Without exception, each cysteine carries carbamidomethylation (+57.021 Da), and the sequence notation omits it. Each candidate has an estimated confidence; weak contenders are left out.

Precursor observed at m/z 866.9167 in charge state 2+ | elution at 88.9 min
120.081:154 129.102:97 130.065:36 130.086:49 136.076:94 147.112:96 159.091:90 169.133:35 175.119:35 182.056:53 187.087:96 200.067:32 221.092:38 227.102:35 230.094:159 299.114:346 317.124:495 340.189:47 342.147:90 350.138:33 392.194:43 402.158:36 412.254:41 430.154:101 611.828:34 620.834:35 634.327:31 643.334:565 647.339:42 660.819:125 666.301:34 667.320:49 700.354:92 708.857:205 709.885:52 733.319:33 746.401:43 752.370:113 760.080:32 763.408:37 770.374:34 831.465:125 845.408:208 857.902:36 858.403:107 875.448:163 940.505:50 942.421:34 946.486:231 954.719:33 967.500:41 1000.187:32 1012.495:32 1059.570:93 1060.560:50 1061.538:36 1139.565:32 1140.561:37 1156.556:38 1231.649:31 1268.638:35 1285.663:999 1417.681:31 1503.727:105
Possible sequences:
- (carb)-WSMPELAEVEENKK | very high, 99%
Theoretical neutral mass: 1731.8138 Da | Share of listed intensity explained: 66% | Backbone bonds with an ion: 9 of 13 | Protein: Chromodomain-helicase-DNA-binding protein 4 (CHD4, Q14839) | Location: 1516-1529 | Stretches of unproven order: P4-E5, E10-K13
Identified fragments:
129.102	y_1-H2O
130.086	y_1-NH3
147.112	y_1
159.091	imm. W
227.102	int. PE
230.094	b_1
299.114	b_2-H2O
317.124	b_2
340.189	int. PEL
430.154	b_3-H2O
634.327	y_11-H2O 2+
643.334	y_11 2+
647.339	y_5
708.857	y_12 2+
746.401	y_6
752.370	y_13 2+
857.902	prec-H2O 2+
858.403	prec-NH3 2+
875.448	y_7
946.486	y_8
1059.570	y_9
1268.638	y_11-NH3
1285.663	y_11
1503.727	y_13

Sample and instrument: The sample analysed here came from Homo sapiens. The digesting enzyme was trypsin. Acquired with HCD fragmentation.